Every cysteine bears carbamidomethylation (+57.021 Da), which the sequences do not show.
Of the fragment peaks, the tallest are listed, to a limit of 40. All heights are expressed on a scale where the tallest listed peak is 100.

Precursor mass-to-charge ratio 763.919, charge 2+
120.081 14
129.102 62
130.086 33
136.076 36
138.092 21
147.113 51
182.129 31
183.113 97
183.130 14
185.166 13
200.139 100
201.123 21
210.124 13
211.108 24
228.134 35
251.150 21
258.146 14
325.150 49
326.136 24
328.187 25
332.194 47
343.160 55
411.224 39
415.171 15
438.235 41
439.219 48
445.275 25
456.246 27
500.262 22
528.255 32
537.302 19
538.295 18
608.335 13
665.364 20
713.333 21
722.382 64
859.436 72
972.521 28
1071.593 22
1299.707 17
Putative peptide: QVDLVIHGGYLGQK, near certain, 99%
Modified residues: none
Formula: C69H111N19O20
Calculated monoisotopic mass: 1525.8253 Da
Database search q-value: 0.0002
From protein: DsRNA-binding protein (PMI1341, B4EW32)
Taxon: Proteus mirabilis
Observed mass: 1525.823 Da
Residues whose order the peaks leave open: Q1-V2, G12-Q13
Identified fragments: 129.10 (y1-H2O) | 130.09 (y1-NH3) | 136.08 (immonium Y) | 147.11 (y1) | 200.14 (a2) | 210.12 (b2-H2O) | 211.11 (b2-NH3) | 228.13 (b2) | 251.15 (internal IH) | 258.15 (y2-NH3) | 325.15 (b3-H2O) | 326.14 (b3-NH3) | 328.19 (internal VDL) | 332.19 (y3) | 343.16 (b3) | 415.17 (internal HGGY) | 438.24 (b4-H2O) | 439.22 (b4-NH3) | 445.28 (y4) | 456.25 (b4) | 537.30 (b5-H2O) | 608.34 (y5) | 665.36 (y6) | 722.38 (y7) | 859.44 (y8) | 972.52 (y9) | 1071.59 (y10) | 1299.71 (y12)

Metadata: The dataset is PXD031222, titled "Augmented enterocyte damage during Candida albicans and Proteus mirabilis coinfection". The study covers Candida albicans and Proteus mirabilis HI4320. Sample details: strain: HI4320; medium: KBM cell culture medium; treatment: none (unconditioned medium); time: 5 h. The peptides come from proteins digested with trypsin. The mass spectrometer used for acquisition was Q Exactive HF.